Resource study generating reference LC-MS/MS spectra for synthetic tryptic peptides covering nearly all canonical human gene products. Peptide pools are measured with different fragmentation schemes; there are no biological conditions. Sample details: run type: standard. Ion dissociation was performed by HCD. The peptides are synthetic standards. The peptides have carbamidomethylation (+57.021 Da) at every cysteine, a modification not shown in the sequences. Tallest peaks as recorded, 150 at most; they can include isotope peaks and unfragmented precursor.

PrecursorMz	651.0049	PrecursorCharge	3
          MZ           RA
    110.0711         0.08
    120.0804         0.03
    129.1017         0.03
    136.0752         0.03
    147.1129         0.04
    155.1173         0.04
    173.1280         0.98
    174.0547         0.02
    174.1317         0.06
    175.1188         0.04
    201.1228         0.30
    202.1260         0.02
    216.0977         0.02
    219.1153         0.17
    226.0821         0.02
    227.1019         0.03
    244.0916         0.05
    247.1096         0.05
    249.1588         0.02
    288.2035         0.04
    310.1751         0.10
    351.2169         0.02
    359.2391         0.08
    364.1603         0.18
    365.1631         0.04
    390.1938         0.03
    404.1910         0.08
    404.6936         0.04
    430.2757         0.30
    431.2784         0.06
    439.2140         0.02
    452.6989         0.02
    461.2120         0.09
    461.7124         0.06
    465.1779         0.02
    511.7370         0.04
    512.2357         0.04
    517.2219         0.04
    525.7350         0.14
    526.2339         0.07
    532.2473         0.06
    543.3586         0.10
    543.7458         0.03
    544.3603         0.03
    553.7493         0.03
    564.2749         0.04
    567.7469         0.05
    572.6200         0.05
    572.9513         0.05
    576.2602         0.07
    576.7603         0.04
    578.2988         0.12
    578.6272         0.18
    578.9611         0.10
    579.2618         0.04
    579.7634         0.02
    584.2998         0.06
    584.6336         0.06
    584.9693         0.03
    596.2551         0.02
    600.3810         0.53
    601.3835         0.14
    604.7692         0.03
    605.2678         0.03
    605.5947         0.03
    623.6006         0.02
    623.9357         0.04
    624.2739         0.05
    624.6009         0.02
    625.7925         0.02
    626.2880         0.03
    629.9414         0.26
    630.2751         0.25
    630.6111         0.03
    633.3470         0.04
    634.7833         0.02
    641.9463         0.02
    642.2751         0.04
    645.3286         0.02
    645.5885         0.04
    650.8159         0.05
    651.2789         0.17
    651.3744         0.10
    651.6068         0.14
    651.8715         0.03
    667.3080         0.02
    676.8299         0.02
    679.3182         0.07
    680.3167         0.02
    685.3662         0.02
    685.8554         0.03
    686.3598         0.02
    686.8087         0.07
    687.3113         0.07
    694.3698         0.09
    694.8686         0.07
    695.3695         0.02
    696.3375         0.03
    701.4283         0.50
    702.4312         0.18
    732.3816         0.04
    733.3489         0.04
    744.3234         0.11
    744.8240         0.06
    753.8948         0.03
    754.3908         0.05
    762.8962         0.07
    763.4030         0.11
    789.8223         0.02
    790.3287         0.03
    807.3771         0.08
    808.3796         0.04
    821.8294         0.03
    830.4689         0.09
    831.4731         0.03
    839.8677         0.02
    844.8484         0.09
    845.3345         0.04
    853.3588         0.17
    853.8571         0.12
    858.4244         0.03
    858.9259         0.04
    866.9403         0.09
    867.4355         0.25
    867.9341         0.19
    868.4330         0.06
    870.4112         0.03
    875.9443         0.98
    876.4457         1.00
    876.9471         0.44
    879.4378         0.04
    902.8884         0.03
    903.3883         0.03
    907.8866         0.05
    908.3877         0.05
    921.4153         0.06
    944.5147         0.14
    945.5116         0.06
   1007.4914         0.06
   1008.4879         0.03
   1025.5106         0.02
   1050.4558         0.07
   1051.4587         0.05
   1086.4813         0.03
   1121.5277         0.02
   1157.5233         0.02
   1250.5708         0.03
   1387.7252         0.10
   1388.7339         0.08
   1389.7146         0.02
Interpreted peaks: 876.4457 y16²⁺ M+1, 875.9443 y16²⁺, 173.1280 a2, 600.3810 y6, 701.4283 y7, 876.9471 y16²⁺ M+2, 430.2757 y4, 201.1228 b2, 867.4355 y16-NH3²⁺, 867.9341 y16-NH3²⁺ M+1, 702.4312 y7 M+1, 364.1603 internal-PEH, 601.3835 y6 M+1, 944.5147 y9, 763.4030 y14²⁺ M+1, 543.3586 y5, 1387.7252 y13, 830.4689 y8, 461.2120 internal-PEHP, 866.9403 y16-H2O²⁺, 694.3698 y13²⁺, 1388.7339 y13 M+1, 110.0711 immonium H, 359.2391 y3, 679.3182 internal-PEHPAF, 762.8962 y14²⁺, 694.8686 y13²⁺ M+1, 687.3113 internal-PAFQNE, 532.2473 internal-PEHPA, 945.5116 y9 M+1, 1007.4914 b9, 174.1317 a2 M+1, 431.2784 y4 M+1, 584.6336 y16³⁺ M+1, 584.2998 y16³⁺, 868.4330 y16-NH3²⁺ M+2, 754.3908 y14-NH3²⁺, 244.0916 internal-NE, 175.1188 y1, 288.2035 y2, 564.2749 b5, 879.4378 b8, 365.1631 internal-PEH M+1, 753.8948 y14-H2O²⁺, 1008.4879 b9 M+1, 831.4731 y8 M+1, 120.0804 immonium F, 1250.5708 b11, 685.8554 y13-NH3²⁺, 227.1019 internal-PE, 584.9693 y16³⁺ M+2, 544.3603 y5 M+1, 351.2169 y7²⁺, 202.1260 b2 M+1, 680.3167 internal-PEHPAF M+1, 625.7925 b11²⁺, 667.3080 b12-H2O²⁺, 1121.5277 b10, 216.0977 internal-NE-CO, 226.0821 internal-NE-H2O, 685.3662 y13-H2O²⁺, 686.3598 y13-NH3²⁺ M+1, 695.3695 y13²⁺ M+2, 645.3286 parent-NH3³⁺
Ranked matches:
  SLPEHPAFQNETGIAALR (0.99)
PTMs: none; Formula: C86H135N25O27; Precursor error: -1.6 ppm; Explained intensity: 64%; Bonds covered: 13 of 17